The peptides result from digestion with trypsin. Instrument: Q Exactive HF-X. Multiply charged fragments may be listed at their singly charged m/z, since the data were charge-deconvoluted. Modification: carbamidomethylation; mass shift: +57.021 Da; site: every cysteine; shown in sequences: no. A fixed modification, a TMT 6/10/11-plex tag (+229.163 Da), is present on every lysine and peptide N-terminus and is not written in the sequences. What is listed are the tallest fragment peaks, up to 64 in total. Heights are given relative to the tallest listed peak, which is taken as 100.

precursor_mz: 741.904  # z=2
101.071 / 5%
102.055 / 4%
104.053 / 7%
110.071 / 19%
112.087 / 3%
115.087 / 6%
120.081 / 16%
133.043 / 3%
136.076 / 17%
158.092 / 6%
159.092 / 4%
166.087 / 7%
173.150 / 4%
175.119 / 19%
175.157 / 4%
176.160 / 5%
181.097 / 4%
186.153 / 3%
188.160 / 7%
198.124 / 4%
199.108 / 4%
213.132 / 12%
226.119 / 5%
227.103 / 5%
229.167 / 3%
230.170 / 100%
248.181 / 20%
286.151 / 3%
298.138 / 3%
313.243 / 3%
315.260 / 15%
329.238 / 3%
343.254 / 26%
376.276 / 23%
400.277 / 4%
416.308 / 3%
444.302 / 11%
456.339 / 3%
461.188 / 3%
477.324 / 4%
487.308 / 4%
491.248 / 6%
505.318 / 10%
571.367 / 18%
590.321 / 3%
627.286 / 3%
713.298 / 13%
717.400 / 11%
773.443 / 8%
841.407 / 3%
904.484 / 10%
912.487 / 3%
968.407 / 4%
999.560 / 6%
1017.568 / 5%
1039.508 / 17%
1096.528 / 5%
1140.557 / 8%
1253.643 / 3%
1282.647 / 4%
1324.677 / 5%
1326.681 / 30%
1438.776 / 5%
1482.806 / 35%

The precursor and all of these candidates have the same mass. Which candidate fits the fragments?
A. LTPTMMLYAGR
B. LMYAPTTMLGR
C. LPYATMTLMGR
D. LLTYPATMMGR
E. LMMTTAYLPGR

Best fit: A

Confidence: confident
Peak identities:
- whole tag, 230.17
- precursor, 1482.81
- b1, 343.25
- y1, 175.12
- imm. Y, 136.08
- y9, 1039.51
- a1, 315.26
- b2, 444.30
- b6, 904.48
- y10, 1140.56
- b5, 773.44
- imm. M, 104.05
- b7-H2O, 999.56
- y1-NH3, 158.09
- b7, 1017.57
- internal-PTMM, 461.19
- imm. R-NH3, 112.09
- a2, 416.31
- y3-NH3, 286.15
- y7, 841.41